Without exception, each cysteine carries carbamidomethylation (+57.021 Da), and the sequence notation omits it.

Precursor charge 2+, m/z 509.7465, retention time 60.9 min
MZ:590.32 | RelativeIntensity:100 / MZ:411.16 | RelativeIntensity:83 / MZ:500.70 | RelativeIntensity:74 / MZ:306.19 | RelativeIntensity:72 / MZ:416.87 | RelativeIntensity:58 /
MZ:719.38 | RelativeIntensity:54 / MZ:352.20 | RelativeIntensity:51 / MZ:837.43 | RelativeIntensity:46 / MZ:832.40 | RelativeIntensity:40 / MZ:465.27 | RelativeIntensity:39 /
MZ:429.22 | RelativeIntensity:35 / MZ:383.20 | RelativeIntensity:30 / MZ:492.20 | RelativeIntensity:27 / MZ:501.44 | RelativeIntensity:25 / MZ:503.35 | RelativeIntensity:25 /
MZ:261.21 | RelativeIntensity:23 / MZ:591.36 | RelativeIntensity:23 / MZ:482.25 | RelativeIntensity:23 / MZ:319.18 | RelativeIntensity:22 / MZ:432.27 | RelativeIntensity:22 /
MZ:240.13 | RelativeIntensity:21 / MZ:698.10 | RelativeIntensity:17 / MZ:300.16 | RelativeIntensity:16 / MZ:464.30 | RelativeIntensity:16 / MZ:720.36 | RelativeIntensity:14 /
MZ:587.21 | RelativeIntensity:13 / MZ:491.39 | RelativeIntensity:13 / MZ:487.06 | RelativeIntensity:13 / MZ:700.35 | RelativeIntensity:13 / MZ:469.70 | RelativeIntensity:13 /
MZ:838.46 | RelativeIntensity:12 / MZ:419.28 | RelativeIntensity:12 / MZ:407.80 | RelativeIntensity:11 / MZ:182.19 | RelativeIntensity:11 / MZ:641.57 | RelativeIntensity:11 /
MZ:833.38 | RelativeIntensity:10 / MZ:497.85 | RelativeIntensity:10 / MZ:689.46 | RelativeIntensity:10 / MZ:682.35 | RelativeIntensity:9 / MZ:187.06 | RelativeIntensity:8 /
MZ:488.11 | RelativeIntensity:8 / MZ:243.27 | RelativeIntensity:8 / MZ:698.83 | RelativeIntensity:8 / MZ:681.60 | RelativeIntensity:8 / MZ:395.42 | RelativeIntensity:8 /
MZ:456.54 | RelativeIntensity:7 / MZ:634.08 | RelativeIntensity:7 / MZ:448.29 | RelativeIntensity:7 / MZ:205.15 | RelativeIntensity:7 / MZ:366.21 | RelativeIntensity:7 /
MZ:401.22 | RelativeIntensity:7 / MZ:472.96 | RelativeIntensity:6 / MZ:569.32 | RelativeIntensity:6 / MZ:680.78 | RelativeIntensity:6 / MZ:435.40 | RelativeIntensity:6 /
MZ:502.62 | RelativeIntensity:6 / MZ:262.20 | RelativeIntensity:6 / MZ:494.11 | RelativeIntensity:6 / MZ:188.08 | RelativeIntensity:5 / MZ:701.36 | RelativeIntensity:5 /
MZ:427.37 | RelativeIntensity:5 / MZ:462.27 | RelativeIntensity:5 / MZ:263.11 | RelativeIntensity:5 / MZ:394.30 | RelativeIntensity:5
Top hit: ADLESALHY (99%)
Theoretical neutral mass: 1017.4767 Da
Error: +1.7 ppm
Protein's organism: Homo sapiens
Peptide ends: one end was not made by the enzyme
Annotation:
MZ:590.32 | RelativeIntensity:100 | ion:y5 / MZ:411.16 | RelativeIntensity:83 | ion:? / MZ:500.70 | RelativeIntensity:74 | ion:precursor-H2O^2 / MZ:306.19 | RelativeIntensity:72 | ion:? / MZ:416.87 | RelativeIntensity:58 | ion:y7^2 /
MZ:719.38 | RelativeIntensity:54 | ion:y6 / MZ:352.20 | RelativeIntensity:51 | ion:? / MZ:837.43 | RelativeIntensity:46 | ion:b8 / MZ:832.40 | RelativeIntensity:40 | ion:y7 / MZ:465.27 | RelativeIntensity:39 | ion:? /
MZ:429.22 | RelativeIntensity:35 | ion:b4 / MZ:383.20 | RelativeIntensity:30 | ion:? / MZ:492.20 | RelativeIntensity:27 | ion:? / MZ:501.44 | RelativeIntensity:25 | ion:? / MZ:503.35 | RelativeIntensity:25 | ion:y4 /
MZ:261.21 | RelativeIntensity:23 | ion:? / MZ:591.36 | RelativeIntensity:23 | ion:y5 isotope / MZ:482.25 | RelativeIntensity:23 | ion:? / MZ:319.18 | RelativeIntensity:22 | ion:y2 / MZ:432.27 | RelativeIntensity:22 | ion:y3 /
MZ:240.13 | RelativeIntensity:21 | ion:? / MZ:698.10 | RelativeIntensity:17 | ion:? / MZ:300.16 | RelativeIntensity:16 | ion:b3 / MZ:464.30 | RelativeIntensity:16 | ion:? / MZ:720.36 | RelativeIntensity:14 | ion:y6 isotope /
MZ:587.21 | RelativeIntensity:13 | ion:b6 / MZ:491.39 | RelativeIntensity:13 | ion:? / MZ:487.06 | RelativeIntensity:13 | ion:? / MZ:700.35 | RelativeIntensity:13 | ion:b7 / MZ:469.70 | RelativeIntensity:13 | ion:? /
MZ:838.46 | RelativeIntensity:12 | ion:b8 isotope / MZ:419.28 | RelativeIntensity:12 | ion:b8^2 / MZ:407.80 | RelativeIntensity:11 | ion:? / MZ:182.19 | RelativeIntensity:11 | ion:y1 / MZ:641.57 | RelativeIntensity:11 | ion:? /
MZ:833.38 | RelativeIntensity:10 | ion:y7 isotope / MZ:497.85 | RelativeIntensity:10 | ion:? / MZ:689.46 | RelativeIntensity:10 | ion:? / MZ:682.35 | RelativeIntensity:9 | ion:b7-H2O / MZ:187.06 | RelativeIntensity:8 | ion:b2 /
MZ:488.11 | RelativeIntensity:8 | ion:? / MZ:243.27 | RelativeIntensity:8 | ion:? / MZ:698.83 | RelativeIntensity:8 | ion:? / MZ:681.60 | RelativeIntensity:8 | ion:? / MZ:395.42 | RelativeIntensity:8 | ion:? /
MZ:456.54 | RelativeIntensity:7 | ion:? / MZ:634.08 | RelativeIntensity:7 | ion:? / MZ:448.29 | RelativeIntensity:7 | ion:? / MZ:205.15 | RelativeIntensity:7 | ion:? / MZ:366.21 | RelativeIntensity:7 | ion:? /
MZ:401.22 | RelativeIntensity:7 | ion:a4 / MZ:472.96 | RelativeIntensity:6 | ion:? / MZ:569.32 | RelativeIntensity:6 | ion:b6-H2O / MZ:680.78 | RelativeIntensity:6 | ion:? / MZ:435.40 | RelativeIntensity:6 | ion:? /
MZ:502.62 | RelativeIntensity:6 | ion:? / MZ:262.20 | RelativeIntensity:6 | ion:? / MZ:494.11 | RelativeIntensity:6 | ion:? / MZ:188.08 | RelativeIntensity:5 | ion:? / MZ:701.36 | RelativeIntensity:5 | ion:? /
MZ:427.37 | RelativeIntensity:5 | ion:? / MZ:462.27 | RelativeIntensity:5 | ion:? / MZ:263.11 | RelativeIntensity:5 | ion:? / MZ:394.30 | RelativeIntensity:5 | ion:?

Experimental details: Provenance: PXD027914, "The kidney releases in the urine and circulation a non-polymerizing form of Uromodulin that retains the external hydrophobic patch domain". Species of origin: Homo sapiens. Recorded for this sample: method: Orbitrap Fusion Lumos, chymotrypsin digest, CID. The digesting enzyme was chymotrypsin. Spectra were acquired by CID fragmentation. Fragments were measured at unit resolution, so match them within 0.5 m/z.